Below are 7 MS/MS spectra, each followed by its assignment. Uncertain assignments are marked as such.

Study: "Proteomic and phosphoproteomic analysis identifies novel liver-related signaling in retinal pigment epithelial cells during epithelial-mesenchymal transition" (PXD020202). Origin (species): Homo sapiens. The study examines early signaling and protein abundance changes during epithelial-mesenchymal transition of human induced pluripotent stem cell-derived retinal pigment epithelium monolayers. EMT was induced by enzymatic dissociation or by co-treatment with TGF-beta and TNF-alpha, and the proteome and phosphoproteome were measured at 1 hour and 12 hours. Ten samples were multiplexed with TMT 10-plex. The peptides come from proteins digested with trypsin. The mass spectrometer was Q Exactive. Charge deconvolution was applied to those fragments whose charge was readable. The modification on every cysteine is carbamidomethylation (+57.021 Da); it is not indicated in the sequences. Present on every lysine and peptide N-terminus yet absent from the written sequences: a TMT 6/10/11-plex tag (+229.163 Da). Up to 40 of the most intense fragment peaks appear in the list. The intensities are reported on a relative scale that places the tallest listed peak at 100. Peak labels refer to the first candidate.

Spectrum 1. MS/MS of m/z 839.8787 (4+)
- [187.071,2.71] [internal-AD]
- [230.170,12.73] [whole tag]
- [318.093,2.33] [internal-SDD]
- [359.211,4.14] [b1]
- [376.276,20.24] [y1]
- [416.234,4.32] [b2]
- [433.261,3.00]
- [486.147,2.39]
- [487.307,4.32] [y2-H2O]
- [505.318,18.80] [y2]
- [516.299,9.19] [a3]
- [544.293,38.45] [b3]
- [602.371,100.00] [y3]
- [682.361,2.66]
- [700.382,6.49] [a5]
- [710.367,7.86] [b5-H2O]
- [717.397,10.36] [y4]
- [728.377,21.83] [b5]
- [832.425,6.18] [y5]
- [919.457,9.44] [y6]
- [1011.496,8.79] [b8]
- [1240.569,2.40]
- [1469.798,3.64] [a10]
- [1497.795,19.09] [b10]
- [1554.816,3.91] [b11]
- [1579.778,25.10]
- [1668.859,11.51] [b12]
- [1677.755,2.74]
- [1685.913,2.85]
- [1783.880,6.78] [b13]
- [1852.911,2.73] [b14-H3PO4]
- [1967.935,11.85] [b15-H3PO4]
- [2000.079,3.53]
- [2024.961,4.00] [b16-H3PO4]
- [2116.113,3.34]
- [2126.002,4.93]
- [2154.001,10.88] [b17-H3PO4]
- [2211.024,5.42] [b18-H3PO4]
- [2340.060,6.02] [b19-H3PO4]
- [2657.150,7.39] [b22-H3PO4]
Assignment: EGQPSPADEKGNDS(ph)DGEGESDDPEK (0.99)
Mods: phosphorylation on S14
Chemical formula: C125[13C]12H214N32[15N]3O60P
Bond coverage: 15 of 24
Precursor neutral mass: 3355.486 Da
Residues whose order the peaks leave open: P4-S5, P6-D8, E9-K10, S14-E19

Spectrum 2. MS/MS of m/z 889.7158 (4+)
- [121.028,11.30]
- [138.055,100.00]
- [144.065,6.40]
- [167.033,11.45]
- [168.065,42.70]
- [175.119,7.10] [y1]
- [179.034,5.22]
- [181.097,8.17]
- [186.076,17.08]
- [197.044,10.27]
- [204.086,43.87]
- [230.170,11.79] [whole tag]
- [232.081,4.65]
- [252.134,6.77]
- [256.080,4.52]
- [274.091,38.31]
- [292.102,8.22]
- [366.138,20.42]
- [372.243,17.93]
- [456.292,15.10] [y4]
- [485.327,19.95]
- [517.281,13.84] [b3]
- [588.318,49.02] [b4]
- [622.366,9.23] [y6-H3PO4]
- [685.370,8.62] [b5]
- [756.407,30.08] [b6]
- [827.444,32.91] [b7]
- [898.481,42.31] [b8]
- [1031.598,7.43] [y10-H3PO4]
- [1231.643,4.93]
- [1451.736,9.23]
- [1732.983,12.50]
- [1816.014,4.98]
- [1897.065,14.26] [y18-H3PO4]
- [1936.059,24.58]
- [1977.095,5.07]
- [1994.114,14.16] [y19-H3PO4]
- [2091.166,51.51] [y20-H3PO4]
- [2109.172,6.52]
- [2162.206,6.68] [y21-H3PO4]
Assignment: ESAAPAAAPTAEAPPPSVVTRPEPQALPS(ph)PAIR (0.90)
Mods: phosphorylation on S29
Chemical formula: C151[13C]4H253N41[15N]O51P
Bond coverage: 8 of 32
Precursor neutral mass: 3554.834 Da
Residues whose order the peaks leave open: E1-A3, P9-S29, P30-I32

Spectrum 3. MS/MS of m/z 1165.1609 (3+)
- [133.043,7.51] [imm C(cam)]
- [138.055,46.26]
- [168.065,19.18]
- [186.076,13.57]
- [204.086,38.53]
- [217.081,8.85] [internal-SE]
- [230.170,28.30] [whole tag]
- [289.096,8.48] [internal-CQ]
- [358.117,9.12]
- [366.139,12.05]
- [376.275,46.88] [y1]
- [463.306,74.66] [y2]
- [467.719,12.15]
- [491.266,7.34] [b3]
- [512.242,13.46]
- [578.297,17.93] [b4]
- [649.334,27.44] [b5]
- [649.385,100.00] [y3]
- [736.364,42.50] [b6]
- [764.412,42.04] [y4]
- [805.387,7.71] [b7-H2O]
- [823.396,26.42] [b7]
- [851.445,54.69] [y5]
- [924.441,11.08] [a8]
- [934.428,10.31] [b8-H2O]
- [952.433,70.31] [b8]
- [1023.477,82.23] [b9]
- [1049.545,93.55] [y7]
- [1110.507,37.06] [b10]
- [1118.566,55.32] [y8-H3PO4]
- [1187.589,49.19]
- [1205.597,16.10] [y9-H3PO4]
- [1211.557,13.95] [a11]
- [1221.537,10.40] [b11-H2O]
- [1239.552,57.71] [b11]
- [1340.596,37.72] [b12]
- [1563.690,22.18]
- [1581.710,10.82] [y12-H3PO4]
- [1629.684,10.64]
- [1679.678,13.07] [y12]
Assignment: SSSSASSEASETCQSVSECSS(ph)PTSDWSK (0.95)
Mods: phosphorylation on S21
Chemical formula: C130[13C]8H220N35[15N]2O62PS2
Bond coverage: 17 of 27
Precursor neutral mass: 3492.461 Da
Residues whose order the peaks leave open: S1-S3, C13-V16, S17-S21, P22-T23

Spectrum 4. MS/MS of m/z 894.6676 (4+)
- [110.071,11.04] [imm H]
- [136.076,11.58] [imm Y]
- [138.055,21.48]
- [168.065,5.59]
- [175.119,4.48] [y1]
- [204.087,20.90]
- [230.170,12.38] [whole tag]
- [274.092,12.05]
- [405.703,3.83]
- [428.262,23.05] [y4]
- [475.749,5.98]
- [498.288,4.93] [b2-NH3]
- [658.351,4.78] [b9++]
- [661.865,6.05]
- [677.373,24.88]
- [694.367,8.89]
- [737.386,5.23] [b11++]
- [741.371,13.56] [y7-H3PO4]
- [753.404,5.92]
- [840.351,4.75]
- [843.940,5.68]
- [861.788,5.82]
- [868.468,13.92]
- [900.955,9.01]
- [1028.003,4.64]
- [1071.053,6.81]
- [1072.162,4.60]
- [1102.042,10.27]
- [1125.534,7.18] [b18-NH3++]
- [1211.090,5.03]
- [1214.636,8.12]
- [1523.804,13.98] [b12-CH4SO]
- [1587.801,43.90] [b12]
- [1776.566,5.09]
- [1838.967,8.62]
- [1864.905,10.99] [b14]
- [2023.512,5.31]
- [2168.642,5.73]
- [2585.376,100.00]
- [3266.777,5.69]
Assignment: ERPISM(ox)INEASNYNVTSDYAVHPM(ox)S(ph)PVGR (0.90)
Mods: oxidation on M6, oxidation on M24 and phosphorylation on S25
Chemical formula: C146[13C]4H237N41[15N]O53PS2
Bond coverage: 6 of 28
Precursor neutral mass: 3574.641 Da
Residues whose order the peaks leave open: E1-E9, A10-S11, Y13-N14, V15-S25, P26-G28

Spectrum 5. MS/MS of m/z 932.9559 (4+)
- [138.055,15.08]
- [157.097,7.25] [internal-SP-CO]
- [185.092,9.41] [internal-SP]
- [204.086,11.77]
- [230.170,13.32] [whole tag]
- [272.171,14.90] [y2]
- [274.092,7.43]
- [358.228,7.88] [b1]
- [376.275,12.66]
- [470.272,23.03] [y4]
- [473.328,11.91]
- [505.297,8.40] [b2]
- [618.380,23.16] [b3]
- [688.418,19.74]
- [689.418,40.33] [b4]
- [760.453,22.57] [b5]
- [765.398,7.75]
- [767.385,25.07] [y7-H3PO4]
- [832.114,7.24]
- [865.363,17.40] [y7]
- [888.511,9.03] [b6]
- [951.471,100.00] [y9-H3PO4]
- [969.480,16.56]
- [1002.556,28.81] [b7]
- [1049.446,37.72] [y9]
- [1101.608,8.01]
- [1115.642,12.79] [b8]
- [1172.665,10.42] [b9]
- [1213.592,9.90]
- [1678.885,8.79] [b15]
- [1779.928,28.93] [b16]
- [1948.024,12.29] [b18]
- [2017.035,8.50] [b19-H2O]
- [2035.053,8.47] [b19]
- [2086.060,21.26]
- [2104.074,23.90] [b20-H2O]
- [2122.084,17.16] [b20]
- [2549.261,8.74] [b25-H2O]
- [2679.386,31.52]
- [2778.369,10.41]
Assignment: QFIAAQNLGPASGHGTPASSPSSSSLPSPMS(ph)PTPR (0.98)
Mods: phosphorylation on S31
Chemical formula: C154[13C]4H252N44[15N]O55PS
Bond coverage: 18 of 34
Precursor neutral mass: 3727.794 Da
Residues whose order the peaks leave open: P10-G15, P17-A18, P21-L26, P27-S28, P29-S31, P32-T33, P34-R35

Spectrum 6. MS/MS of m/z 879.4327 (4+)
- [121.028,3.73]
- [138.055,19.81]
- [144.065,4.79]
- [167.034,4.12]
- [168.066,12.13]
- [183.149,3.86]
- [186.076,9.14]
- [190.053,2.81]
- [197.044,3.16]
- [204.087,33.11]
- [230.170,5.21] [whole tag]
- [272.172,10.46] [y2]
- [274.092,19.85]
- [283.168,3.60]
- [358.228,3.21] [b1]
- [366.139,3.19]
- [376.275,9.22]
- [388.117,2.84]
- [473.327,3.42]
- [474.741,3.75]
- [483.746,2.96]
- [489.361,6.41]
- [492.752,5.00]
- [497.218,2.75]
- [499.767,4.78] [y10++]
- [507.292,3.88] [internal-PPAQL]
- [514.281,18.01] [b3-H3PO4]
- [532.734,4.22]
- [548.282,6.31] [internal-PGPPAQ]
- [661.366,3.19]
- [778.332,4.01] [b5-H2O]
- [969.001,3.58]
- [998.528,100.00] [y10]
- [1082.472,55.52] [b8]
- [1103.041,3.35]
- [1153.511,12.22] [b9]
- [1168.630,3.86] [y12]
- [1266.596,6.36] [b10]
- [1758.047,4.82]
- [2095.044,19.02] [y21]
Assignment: QSS(ph)PSTNAALPGPPAQLMDSSAVPGTALGTEPR (0.65) or QS(ph)SPSTNAALPGPPAQLMDSSAVPGTALGTEPR (0.25)
Too few site-determining ions to place the modification firmly.
Precursor neutral mass: 3513.702 Da

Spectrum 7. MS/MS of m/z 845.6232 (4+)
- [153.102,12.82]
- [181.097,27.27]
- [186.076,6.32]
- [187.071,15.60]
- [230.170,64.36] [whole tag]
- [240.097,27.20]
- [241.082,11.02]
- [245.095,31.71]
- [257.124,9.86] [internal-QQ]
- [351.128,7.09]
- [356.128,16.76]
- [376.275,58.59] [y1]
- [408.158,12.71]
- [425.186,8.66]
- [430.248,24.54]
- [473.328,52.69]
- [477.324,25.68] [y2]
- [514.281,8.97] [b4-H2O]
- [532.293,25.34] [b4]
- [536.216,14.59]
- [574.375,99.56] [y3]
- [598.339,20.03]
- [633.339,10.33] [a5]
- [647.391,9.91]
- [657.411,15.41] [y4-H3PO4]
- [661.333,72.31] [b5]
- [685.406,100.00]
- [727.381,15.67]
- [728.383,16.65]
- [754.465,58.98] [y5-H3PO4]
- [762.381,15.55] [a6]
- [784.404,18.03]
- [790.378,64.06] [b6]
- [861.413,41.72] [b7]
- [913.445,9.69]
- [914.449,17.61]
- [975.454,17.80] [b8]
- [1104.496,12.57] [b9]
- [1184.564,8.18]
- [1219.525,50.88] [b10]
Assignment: GSGTEEANEDM(ox)EEQQQPMYQPT(ph)PTK (0.99)
Mods: oxidation on M11 and phosphorylation on T22
Chemical formula: C131[13C]8H218N33[15N]2O56PS2
Bond coverage: 10 of 24
Precursor neutral mass: 3378.464 Da
Residues whose order the peaks leave open: G1-T4, M11-T22